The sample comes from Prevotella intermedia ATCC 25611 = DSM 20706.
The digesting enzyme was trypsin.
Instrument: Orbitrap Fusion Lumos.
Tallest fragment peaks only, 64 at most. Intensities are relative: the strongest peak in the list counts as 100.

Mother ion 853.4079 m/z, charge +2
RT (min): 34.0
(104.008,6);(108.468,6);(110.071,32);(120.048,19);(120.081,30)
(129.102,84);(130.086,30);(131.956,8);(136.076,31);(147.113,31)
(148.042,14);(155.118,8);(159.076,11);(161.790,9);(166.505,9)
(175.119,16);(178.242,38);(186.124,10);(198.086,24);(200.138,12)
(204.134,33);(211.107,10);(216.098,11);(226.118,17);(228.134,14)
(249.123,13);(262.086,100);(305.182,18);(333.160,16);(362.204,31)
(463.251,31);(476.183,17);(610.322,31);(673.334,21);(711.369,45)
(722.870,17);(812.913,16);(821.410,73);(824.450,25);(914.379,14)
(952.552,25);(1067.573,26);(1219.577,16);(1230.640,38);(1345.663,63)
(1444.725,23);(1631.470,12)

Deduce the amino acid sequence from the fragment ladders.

Charge 2+ and m/z 853.4079 put the neutral mass of the precursor at 1704.801 Da.

Series: y; read from: C-terminus; start: water plus a proton (19.018):
y1 147.113: +128.095 = K
y2 204.134: +57.021 = G
y3 305.182: +101.048 = T
y4 362.204: +57.022 = G
y5 463.251: +101.047 = T
y6 610.322: +147.071 = F
y7 711.369: +101.047 = T
y8 824.450: +113.081 = L/I
y9 952.552: +128.102 = K
y10 1067.573: +115.021 = D
y11 1230.640: +163.067 = Y
y12 1345.663: +115.023 = possibly D
y13 1444.725: +99.062 = V
Subtracting the last y ion from MH+: 261.08 = maybe C(+57.02) + T, or M(+15.99) + N; order not shown

b ladder, starting at 1.007 for a proton, read from the N-terminus:
b(n) 262.086: +261.079 = maybe C(+57.02) + T, or M(+15.99) + N; order not shown
b(n) 476.183: +214.097 = maybe D + V; order not shown

Sequence with mass gaps: {261.079}V{115.023}YDKLTFTGTGK. Leu and Ile weigh the same, so both are written L.

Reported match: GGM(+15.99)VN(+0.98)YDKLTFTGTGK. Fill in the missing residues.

GGM(+15.99) weighs 261.078, for the gap of 261.079.
N(+0.98) weighs 115.027, for the gap of 115.023.
Calculated mass 1704.803 Da; observed 1704.801 Da.

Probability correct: 99%
Annotated peaks: immonium F at 120.081 | y1-H2O at 129.102 | y1-NH3 at 130.086 | immonium Y at 136.076 | y1 at 147.113 | internal TG at 159.076 | y2-H2O at 186.124 | b3-CH4SO at 198.086 | y2 at 204.134 | internal GTG at 216.098 | internal TF at 249.123 | b3 at 262.086 | y3 at 305.182 | y4 at 362.204 | y5 at 463.251 | b5 at 476.183 | y6 at 610.322 | y12(2+) at 673.334 | y7 at 711.369 | y13(2+) at 722.870 | prec-CH4SO(2+) at 821.410 | y8 at 824.450 | y9 at 952.552 | y10 at 1067.573 | y11 at 1230.640 | y12 at 1345.663 | y13 at 1444.725